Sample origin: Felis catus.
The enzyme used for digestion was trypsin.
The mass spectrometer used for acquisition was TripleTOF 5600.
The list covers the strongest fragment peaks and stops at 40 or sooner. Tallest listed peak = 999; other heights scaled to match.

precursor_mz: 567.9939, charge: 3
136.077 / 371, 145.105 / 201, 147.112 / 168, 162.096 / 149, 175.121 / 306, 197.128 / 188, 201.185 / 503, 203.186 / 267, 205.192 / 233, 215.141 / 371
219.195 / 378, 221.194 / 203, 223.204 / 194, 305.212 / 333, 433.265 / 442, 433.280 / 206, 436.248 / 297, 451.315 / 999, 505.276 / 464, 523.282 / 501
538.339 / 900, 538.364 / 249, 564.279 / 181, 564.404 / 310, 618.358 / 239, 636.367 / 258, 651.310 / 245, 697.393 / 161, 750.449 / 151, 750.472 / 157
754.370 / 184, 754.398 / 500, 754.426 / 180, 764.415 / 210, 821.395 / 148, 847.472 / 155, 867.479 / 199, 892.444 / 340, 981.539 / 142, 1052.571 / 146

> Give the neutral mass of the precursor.
(m/z − 1.00728) × 3 = 1700.960 Da.

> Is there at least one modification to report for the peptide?
Yes, the peptide bears an iTRAQ 8-plex tag on the N-terminus and an iTRAQ 8-plex tag on K10.

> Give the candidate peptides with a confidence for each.
[+304.2054]-MSLQTSGEIK[+304.2054]
Reliability: probable, 90%

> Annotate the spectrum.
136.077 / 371 ?, 145.105 / 201 ?, 147.112 / 168 ?, 162.096 / 149 ?, 175.121 / 306 ?, 197.128 / 188 ?, 201.185 / 503 ?, 203.186 / 267 ?, 205.192 / 233 ?, 215.141 / 371 ?
219.195 / 378 ?, 221.194 / 203 ?, 223.204 / 194 ?, 305.212 / 333 intact tag, 433.265 / 442 ?, 433.280 / 206 ?, 436.248 / 297 b1, 451.315 / 999 y1, 505.276 / 464 b2-H2O, 523.282 / 501 b2
538.339 / 900 ?, 538.364 / 249 ?, 564.279 / 181 ?, 564.404 / 310 y2, 618.358 / 239 b3-H2O, 636.367 / 258 b3, 651.310 / 245 ?, 697.393 / 161 ?, 750.449 / 151 ?, 750.472 / 157 y4
754.370 / 184 ?, 754.398 / 500 ?, 754.426 / 180 ?, 764.415 / 210 b4, 821.395 / 148 ?, 847.472 / 155 b5-H2O, 867.479 / 199 ?, 892.444 / 340 ?, 981.539 / 142 ?, 1052.571 / 146 ?

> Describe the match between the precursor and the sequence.
Error in ppm: +0.4 (calculated m/z 567.9937).

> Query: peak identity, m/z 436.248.
mz=436.248; ion=b1; description=the first residue (M), charge 1+

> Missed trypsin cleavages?
The peptide contains none.

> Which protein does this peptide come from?
Ring finger protein 213 (RNF213, A0ABI7Z923), residues 4909 to 4918.